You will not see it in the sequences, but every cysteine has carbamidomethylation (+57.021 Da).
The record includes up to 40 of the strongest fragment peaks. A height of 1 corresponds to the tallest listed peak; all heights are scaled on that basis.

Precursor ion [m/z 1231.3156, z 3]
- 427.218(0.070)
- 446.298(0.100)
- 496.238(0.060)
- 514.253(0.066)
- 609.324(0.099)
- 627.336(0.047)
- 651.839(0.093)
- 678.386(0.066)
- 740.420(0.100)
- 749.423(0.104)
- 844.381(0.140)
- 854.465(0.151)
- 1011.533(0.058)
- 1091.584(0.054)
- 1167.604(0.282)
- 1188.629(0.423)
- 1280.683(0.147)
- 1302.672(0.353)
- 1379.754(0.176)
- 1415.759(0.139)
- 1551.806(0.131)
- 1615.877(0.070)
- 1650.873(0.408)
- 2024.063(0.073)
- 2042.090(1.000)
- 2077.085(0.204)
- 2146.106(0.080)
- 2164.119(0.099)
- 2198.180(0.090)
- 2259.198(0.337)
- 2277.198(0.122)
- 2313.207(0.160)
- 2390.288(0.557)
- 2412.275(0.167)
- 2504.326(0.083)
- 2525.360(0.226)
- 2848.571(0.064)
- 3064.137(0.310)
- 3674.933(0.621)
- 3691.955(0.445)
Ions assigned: y4 at 446.298, y6 +TM at 678.386, y7 +A at 749.423, y10 +NDI at 1091.584, y11 +P at 1188.629, y12 +N at 1302.672, y12++ at 651.839, y13 +I at 1415.759, y15 +SL at 1615.877, y19 at 2042.090, y21 +GV at 2198.180, y22 +D at 2313.207, y23 +V at 2412.275, y24 +L at 2525.360, y27 +PLI at 2848.571, b10 at 844.381, b13 +PLI at 1167.604, b14 +L at 1280.683, b15 +V at 1379.754, b17 +DG at 1551.806, b18 +V at 1650.873, b22 at 2077.085, b23 +S at 2164.119, b24 +L at 2277.198, b25 +I at 2390.288, b26 +N at 2504.326, y19-H2O at 2024.063, b23-H2O at 2146.106, b24-H2O at 2259.198, prec at 3691.955, internal PTDL at 427.218, internal PTDLS at 514.253, internal PTDLSL at 627.336
Top candidate: GAGTINGSDAPLILVDGVPTDLSLINPNDIATMSVLK
Assignment confidence: probable, 90%
Other possibilities: none close
Modified residues: none; Molecular formula: C161H271N41O55S; Calculated mass: 3690.9390 Da; Precursor error: -3.8 ppm; Explained intensity: 82%; Cleavages seen: 16 of 36; Protein's organism: Flavobacterium johnsoniae; Measured neutral mass: 3690.925 Da; Residues the ladder does not order: G1-A10, P11-I13, P19-L22, N28-I30, T32-M33, S34-K37

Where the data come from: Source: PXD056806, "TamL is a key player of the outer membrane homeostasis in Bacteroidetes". This sample is of Flavobacterium johnsoniae origin. Conditions of this sample: medium: CYE medium. The proteins underwent trypsin digestion. Mass spectrometer used: timsTOF Pro.